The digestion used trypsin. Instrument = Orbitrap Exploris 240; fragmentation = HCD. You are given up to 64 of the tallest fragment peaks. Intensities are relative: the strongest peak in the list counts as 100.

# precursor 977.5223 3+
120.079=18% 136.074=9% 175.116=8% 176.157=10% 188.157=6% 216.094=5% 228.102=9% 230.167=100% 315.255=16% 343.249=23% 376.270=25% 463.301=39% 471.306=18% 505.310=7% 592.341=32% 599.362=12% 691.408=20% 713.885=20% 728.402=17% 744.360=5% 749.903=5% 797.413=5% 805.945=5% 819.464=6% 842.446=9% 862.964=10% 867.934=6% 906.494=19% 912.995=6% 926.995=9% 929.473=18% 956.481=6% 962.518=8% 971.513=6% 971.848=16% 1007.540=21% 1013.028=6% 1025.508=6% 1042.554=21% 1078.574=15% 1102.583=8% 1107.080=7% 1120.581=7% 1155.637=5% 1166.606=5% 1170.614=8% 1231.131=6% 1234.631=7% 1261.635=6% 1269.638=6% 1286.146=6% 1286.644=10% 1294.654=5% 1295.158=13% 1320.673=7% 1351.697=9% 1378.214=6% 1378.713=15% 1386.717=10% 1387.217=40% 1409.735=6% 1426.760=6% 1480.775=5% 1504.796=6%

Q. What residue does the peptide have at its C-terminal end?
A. It is lysine (K).

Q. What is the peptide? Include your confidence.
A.
1. [TMT6plex]-LQQENSILRDALNQATSQVESK[TMT6plex] [0.99]

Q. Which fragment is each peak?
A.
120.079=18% [?] 136.074=9% [?] 175.116=8% [?] 176.157=10% [?] 188.157=6% [?] 216.094=5% [internal SQ] 228.102=9% [?] 230.167=100% [intact tag] 315.255=16% [a1] 343.249=23% [b1] 376.270=25% [y1] 463.301=39% [y2] 471.306=18% [b2] 505.310=7% [?] 592.341=32% [y3] 599.362=12% [b3] 691.408=20% [y4] 713.885=20% [b10²⁺] 728.402=17% [b4] 744.360=5% [?] 749.903=5% [?] 797.413=5% [?] 805.945=5% [b12²⁺] 819.464=6% [y5] 842.446=9% [b5] 862.964=10% [b13²⁺] 867.934=6% [?] 906.494=19% [y6] 912.995=6% [?] 926.995=9% [b14²⁺] 929.473=18% [b6] 956.481=6% [?] 962.518=8% [b15²⁺] 971.513=6% [precursor-H2O³⁺] 971.848=16% [precursor-NH3³⁺] 1007.540=21% [y7] 1013.028=6% [b16²⁺] 1025.508=6% [?] 1042.554=21% [b7] 1078.574=15% [y8] 1102.583=8% [?] 1107.080=7% [?] 1120.581=7% [b18²⁺] 1155.637=5% [b8] 1166.606=5% [y19²⁺] 1170.614=8% [?] 1231.131=6% [?] 1234.631=7% [b20²⁺] 1261.635=6% [?] 1269.638=6% [b21-NH3²⁺] 1286.146=6% [y21-NH3²⁺] 1286.644=10% [y21-NH3²⁺ iso1] 1294.654=5% [y21²⁺] 1295.158=13% [y21²⁺ iso1] 1320.673=7% [y10] 1351.697=9% [?] 1378.214=6% [?] 1378.713=15% [?] 1386.717=10% [?] 1387.217=40% [?] 1409.735=6% [b10-NH3] 1426.760=6% [b10] 1480.775=5% [b11-NH3] 1504.796=6% [y12]

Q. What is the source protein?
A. Ribosome-binding protein 1 (Rrbp1, Q99PL5), residues 1001 to 1022.